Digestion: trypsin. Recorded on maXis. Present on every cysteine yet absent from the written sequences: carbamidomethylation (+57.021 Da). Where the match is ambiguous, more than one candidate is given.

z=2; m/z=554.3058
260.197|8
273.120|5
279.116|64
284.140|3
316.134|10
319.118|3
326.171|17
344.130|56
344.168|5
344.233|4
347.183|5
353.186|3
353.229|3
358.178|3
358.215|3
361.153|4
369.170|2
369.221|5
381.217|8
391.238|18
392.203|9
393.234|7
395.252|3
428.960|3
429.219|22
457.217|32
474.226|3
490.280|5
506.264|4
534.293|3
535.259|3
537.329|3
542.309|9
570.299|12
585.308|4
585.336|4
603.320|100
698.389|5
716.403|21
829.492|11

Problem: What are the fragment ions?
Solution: 260.197 is y2; 279.116 is b2; 326.171 is int IPD; 344.130 is int PDM; 358.215 is int MII; 391.238 is y3; 392.203 is b3; 506.264 is y4; 585.308 is y5-18; 603.320 is y5; 698.389 is y6-18; 716.403 is y6; 829.492 is y7

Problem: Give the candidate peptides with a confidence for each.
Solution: FMIIPDMLK
Estimated confidence: 99%

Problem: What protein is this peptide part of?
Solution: Small nuclear ribonucleoprotein Sm D3 (LOC123450034, A0A8I6XVL6), residues 72 to 80.

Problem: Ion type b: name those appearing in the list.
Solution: b2 and b3.